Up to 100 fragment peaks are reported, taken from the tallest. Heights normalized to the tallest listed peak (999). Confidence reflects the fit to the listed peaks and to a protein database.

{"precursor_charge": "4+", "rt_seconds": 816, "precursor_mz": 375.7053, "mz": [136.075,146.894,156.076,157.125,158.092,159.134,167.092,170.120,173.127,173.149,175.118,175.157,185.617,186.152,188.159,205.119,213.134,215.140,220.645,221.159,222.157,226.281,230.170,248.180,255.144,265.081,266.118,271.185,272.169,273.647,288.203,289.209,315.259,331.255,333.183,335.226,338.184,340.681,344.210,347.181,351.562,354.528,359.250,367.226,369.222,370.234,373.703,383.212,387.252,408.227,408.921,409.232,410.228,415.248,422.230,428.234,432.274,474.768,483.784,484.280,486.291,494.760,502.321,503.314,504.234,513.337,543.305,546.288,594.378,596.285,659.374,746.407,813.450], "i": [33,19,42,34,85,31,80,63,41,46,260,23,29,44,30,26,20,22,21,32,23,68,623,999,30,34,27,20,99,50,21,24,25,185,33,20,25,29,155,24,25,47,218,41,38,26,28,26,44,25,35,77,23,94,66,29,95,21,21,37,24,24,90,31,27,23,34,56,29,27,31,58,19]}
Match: [+229.1629]-NAQNPSLHHPR - 99%
Calculated mass: 1498.7956 Da | Error: -2.3 ppm | Share of listed intensity explained: 36% | Backbone bonds with an ion: 10 of 10 | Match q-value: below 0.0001 | Source protein: E3 ubiquitin-protein ligase UBR5 (UBR5, O95071) | Protein positions: 403-413 | Stretches of unproven order: none
Fragment ions: y1-NH3+ = 158.092; y1+ = 175.118; y3++ = 205.119; intact tag = 230.170; y2-NH3+ = 255.144; y2+ = 272.169; y4++ = 273.647; b1+ = 344.210; y6++ = 373.703; a2+ = 387.252; y3+ = 409.232; b2+ = 415.248; y7++ = 422.230; b3+ = 543.305; y4+ = 546.288; y5+ = 659.374; y6+ = 746.407

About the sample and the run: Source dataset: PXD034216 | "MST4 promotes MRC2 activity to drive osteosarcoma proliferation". The sample derives from Homo sapiens. Sample details: strain: SaOS-2; material: osteosarcoma cells; tmt mix: MST4 overexpression and empty vector control, three replicates each. Protease used: trypsin. MS/MS on Orbitrap Fusion, fragmentation by HCD.